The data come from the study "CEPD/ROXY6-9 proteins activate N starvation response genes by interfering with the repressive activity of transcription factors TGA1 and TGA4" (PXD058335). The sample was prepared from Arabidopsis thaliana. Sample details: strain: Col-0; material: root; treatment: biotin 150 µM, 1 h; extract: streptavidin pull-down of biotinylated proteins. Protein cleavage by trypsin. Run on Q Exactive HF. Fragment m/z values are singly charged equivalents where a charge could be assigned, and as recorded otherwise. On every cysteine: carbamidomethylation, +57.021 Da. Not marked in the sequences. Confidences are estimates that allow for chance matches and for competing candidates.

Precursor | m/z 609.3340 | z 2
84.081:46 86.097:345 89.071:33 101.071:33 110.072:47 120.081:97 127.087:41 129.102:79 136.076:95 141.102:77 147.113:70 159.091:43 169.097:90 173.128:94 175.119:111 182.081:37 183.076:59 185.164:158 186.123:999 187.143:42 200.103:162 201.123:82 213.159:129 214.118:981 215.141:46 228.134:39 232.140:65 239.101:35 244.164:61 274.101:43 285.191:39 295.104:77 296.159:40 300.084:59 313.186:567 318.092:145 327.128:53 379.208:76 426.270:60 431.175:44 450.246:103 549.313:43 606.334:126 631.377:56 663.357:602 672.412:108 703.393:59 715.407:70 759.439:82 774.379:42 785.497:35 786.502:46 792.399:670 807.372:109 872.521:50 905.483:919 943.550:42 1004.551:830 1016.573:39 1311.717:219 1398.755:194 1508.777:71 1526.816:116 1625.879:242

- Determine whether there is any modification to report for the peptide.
  None.

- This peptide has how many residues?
  Number of residues: 12.

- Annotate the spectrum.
  86.097 L/I immonium, 120.081 F immonium, 175.119 y1, 185.164 internal VL-CO, 186.123 a2, 213.159 internal VL, 214.118 b2, 228.134 internal GVA, 232.140 y2, 285.191 a3, 296.159 b3-NH3, 313.186 b3, 379.208 y3, 426.270 b4, 450.246 y4, 549.313 y5, 606.334 y6, 663.357 y7, 792.399 y8, 905.483 y9, 1004.551 y10

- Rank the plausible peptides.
  NVVLEGGVAFGR (99%)